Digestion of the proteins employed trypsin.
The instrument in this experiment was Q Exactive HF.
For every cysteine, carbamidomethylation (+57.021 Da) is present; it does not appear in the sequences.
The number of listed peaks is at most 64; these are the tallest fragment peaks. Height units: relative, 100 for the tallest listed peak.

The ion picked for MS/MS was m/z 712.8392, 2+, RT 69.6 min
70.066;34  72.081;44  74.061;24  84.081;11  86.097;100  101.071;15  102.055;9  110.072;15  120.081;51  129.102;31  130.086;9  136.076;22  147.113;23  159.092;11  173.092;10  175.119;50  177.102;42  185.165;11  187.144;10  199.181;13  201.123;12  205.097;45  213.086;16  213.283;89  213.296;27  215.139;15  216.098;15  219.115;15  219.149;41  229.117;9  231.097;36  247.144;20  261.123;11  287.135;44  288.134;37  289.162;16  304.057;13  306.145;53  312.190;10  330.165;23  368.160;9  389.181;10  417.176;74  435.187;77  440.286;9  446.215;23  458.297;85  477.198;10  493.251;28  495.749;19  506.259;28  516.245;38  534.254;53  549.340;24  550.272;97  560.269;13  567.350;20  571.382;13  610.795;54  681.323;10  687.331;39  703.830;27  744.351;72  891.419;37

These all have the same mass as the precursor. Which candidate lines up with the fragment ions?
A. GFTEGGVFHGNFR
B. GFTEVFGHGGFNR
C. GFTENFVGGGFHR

B; GFTEVFGHGGFNR. The matched b and y ions number 8 for A, 16 for B and 7 for C.

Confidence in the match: almost certain
Peak labels:
imm(V) 72.081
imm(T) 74.061
imm(E) 102.055
imm(H) 110.072
imm(F) 120.081
y1 175.119
a2 177.102
internal-EV-CO 201.123
b2 205.097
internal-TE-H2O 213.086
internal-VF-CO 219.149
internal-EV 229.117
internal-TE 231.097
internal-VF 247.144
b3-H2O 288.134
y2 289.162
b3 306.145
internal-TEV 330.165
b4-H2O 417.176
b4 435.187
y8^2+ 446.215
y4 493.251
y9^2+ 495.749
a5 506.259
b5-H2O 516.245
b5 534.254
y5 550.272
y10^2+ 560.269
y11^2+ 610.795
b6 681.323
y6 687.331
parent-H2O^2+ 703.830
y7 744.351
y8 891.419